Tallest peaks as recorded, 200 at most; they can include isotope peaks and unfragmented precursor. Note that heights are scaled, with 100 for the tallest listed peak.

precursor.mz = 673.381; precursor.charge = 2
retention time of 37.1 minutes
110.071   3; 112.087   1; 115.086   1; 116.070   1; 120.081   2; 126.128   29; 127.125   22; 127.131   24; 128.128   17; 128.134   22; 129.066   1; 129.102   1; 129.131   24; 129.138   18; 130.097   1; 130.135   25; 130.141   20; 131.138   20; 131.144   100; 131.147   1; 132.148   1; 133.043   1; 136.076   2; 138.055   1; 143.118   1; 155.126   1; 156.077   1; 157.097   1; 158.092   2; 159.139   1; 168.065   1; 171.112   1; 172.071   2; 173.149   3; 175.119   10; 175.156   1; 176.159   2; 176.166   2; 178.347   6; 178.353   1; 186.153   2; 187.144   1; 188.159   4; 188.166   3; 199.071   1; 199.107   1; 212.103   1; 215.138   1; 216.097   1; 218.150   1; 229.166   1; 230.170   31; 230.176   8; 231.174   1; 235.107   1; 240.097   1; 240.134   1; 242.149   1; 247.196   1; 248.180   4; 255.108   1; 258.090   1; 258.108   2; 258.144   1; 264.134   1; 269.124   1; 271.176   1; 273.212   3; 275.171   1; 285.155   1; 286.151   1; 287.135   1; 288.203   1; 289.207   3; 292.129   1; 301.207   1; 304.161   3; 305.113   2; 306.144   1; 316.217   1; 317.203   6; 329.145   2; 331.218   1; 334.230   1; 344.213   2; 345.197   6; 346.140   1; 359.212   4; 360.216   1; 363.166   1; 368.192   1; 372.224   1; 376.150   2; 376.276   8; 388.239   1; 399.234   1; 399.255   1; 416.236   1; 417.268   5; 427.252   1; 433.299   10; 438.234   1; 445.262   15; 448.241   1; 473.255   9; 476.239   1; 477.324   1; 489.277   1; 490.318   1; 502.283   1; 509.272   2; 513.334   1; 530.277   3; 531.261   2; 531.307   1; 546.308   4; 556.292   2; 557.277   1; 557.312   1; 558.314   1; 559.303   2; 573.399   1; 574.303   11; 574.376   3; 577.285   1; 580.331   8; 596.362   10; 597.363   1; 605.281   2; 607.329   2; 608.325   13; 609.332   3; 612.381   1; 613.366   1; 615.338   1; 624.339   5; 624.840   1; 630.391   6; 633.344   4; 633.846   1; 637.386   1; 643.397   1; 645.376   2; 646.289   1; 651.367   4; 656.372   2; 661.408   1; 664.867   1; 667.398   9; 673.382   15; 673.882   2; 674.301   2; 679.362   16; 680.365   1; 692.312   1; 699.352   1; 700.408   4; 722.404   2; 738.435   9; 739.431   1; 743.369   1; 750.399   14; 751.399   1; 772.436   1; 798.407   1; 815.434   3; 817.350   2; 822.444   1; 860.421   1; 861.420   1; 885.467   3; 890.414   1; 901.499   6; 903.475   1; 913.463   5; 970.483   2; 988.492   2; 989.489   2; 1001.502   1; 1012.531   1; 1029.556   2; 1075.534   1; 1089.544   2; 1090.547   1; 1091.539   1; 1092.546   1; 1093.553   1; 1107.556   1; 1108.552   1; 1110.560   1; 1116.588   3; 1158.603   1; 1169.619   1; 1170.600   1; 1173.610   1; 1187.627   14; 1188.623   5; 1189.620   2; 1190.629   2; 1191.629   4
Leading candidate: [TMT6plex]-SQYAAYGK[TMT6plex]
Match probability: 0.99
Monoisotopic mass: 1344.7443 Da | Intensity explained: 66% | Cleavages seen: 7 of 7 | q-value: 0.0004 | Specificity: one end was not made by the enzyme
Peak assignments:
reporter ion	126.128
reporter ion	127.125
reporter ion	127.131
reporter ion	128.128
reporter ion	128.134
reporter ion	129.131
reporter ion	129.138
reporter ion	130.135
reporter ion	130.141
reporter ion	131.138
reporter ion	131.144
reporter ion	131.147
reporter ion isotope	132.148
Imm-Y	136.076
cleaved tag	230.170
cleaved tag isotope	231.174
a(1)	289.207
internal AYG	292.129
internal YAA	306.144
b(1)	317.203
internal QYA	363.166
y(1)	376.276
a(2)	417.268
b(2)-H2O	427.252
y(2)	433.299
b(2)	445.262
a(3)	580.331
y(3)	596.362
y(3) isotope	597.363
b(3)	608.325
b(3) isotope	609.332
a(4)	651.367
parent-NH3^2+	664.867
y(4)	667.398
parent^2+	673.382
parent^2+ isotope	673.882
b(4)	679.362
b(4) isotope	680.365
a(5)	722.404
y(5)	738.435
b(5)	750.399
b(5) isotope	751.399
a(6)	885.467
y(6)	901.499
b(6)	913.463
b(7)	970.483
y(7)-NH3	1012.531
y(7)	1029.556

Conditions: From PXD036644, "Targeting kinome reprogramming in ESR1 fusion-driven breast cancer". Species listed for the study: Homo sapiens and Mus musculus. Sample conditions: material: patient-derived xenograft tumor; clinical group: ER-positive breast cancer; fraction: 05. Peptides were generated by digestion with trypsin. Instrument used: LTQ Orbitrap. Fragmentation used: HCD.